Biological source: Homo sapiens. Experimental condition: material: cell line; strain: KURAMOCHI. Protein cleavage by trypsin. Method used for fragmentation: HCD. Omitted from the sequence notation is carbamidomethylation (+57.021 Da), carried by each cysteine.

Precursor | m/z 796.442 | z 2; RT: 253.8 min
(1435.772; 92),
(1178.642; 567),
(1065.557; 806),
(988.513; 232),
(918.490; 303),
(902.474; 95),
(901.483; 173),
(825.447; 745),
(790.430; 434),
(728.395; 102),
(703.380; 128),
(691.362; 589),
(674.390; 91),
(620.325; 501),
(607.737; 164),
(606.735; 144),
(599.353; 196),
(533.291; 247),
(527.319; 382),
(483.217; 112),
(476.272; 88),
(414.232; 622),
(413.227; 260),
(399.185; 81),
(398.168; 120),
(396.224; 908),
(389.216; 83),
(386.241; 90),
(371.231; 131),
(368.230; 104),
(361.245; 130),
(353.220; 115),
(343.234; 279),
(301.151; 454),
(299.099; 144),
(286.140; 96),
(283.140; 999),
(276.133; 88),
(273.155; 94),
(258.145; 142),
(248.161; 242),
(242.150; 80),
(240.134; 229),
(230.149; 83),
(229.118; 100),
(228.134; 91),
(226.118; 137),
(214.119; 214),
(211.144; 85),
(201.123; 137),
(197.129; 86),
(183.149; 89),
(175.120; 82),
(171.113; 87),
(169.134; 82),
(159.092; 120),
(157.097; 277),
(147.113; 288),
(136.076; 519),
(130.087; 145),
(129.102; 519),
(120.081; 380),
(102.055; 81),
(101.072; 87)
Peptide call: [Carbamyl]-IGSIIFQVASGDITK (0.99)
Molecular formula: C71H118N18O23
Calculated mass: 1590.8617 Da
Intensity explained: 72%
Protein's organism: Homo sapiens
Precursor neutral mass: 1590.869 Da
Order not shown by the fragments: none
Labelled peaks: 283.140 is b3-H2O+ | 396.224 is b4-H2O+ | 1065.557 is y10+ | 414.232 is b4+ | 691.362 is y7+ | 1178.642 is y11+ | 129.102 is a1+ | 620.325 is y6+ | 301.151 is b3+ | 790.430 is y8+ | 527.319 is b5+ | 120.081 is Imm-F | 918.490 is y9+ | 147.113 is y1+ | 343.234 is y3-H2O+ | 157.097 is b1+ | 533.291 is y5+ | 248.161 is y2+ | 240.134 is int GSI-H2O | 214.119 is b2+ | 130.087 is y1-NH3+ | 258.145 is int GSI | 201.123 is int SI | 371.231 is int GSII | 361.245 is y3+ | 229.118 is int DI | 286.140 is int GDI | 273.155 is a3+ | 1435.772 is y14+ | 228.134 is int QV | 674.390 is b6+ | 386.241 is a4+ | 476.272 is y4+ | 276.133 is int FQ | 101.072 is Imm-Q | 171.113 is int VA | 230.149 is y2-H2O+ | 389.216 is int IFQ